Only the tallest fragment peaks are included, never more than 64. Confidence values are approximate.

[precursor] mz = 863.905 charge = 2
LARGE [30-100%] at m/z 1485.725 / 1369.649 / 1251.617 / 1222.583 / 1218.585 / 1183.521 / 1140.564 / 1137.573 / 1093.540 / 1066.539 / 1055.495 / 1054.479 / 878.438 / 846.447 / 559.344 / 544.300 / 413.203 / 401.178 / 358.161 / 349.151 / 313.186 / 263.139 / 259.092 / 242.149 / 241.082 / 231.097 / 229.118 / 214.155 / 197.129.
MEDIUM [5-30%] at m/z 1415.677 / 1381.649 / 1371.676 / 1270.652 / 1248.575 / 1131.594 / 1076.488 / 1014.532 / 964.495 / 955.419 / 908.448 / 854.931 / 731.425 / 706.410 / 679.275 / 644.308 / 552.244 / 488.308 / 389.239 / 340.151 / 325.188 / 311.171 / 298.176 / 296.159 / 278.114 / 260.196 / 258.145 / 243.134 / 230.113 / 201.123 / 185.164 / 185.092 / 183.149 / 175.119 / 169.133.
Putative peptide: EEVFEEEEFGELLK
Estimated confidence: 99%
Next best: none in contention
Modified residues: none
Explained intensity: 23%
Bonds covered: 8 of 13
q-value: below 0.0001
Neutral mass: 1725.795 Da
Stretches of unproven order: G10-L12, L13-K14
Labelled peaks:
m/z 231.097: a2
m/z 241.082: b2-H2O
m/z 259.092: b2
m/z 260.196: y2
m/z 340.151: b3-H2O
m/z 358.161: b3
m/z 559.344: y5
m/z 706.410: y6
m/z 964.495: y8
m/z 1093.540: y9
m/z 1222.583: y10
m/z 1369.649: y11

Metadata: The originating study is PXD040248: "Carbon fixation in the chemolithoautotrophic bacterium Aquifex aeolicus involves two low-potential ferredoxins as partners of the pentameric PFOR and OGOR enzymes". The sample comes from Aquifex aeolicus. Experimental condition: strain: VF5; material: cells; medium: SME mineral medium with thiosulfate under H2/CO2; time: late exponential phase; extract: total protein extract (5% SDS), S-Trap digestion. Proteolysis was carried out with trypsin. The measurements used Q Exactive as the mass spectrometer and HCD for fragmentation.